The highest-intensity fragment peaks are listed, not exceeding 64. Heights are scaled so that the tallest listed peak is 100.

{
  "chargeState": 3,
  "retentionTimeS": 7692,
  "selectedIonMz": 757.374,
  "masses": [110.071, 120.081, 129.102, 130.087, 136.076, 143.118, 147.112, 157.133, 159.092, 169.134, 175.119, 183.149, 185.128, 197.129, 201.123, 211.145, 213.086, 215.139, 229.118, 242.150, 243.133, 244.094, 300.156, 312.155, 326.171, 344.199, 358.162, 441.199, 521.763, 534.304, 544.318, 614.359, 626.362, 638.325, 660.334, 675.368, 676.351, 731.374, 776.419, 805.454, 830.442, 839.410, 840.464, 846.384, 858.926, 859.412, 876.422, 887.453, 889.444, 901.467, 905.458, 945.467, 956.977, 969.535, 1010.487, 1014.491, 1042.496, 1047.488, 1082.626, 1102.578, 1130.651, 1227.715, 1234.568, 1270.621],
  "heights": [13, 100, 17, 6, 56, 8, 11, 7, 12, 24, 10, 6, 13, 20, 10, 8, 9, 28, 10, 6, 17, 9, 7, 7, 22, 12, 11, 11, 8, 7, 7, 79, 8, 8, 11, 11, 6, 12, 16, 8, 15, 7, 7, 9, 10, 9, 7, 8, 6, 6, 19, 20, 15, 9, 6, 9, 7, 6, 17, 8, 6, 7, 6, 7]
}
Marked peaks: 147.112: y1+ +K; 626.362: y6+; 969.535: y9+ +ETL; 1082.626: y10+ +L; 858.926: y15++; 956.977: y17++ +PV; 638.325: y17+++; 1014.491: y18++ +D; 243.133: b2+ +LE; 358.162: b3+ +D; 129.102: y1-H2O+; 130.087: y1-NH3+; 201.123: y4-NH3++; 215.139: a2+; 110.071: H immonium
Peptide: LEDPVC[Methylthio]ENEILETLHAIASK (confidence 0.90)
Chemical formula: C97H160N24O34S2 | Theoretical neutral mass: 2269.0970 Da | Bonds covered: 7 of 19 | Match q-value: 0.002 | Observed mass: 2269.100 Da | Order taken from the database: L1-E2, P4-V5, C6-I10, E12-L14, H15-S19

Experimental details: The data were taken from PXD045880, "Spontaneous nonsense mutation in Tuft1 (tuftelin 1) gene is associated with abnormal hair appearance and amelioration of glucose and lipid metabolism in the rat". Source organism: Rattus norvegicus. For digestion, trypsin was used. The peptide ions were fragmented by HCD; the mass spectrometer was Orbitrap Exploris 480.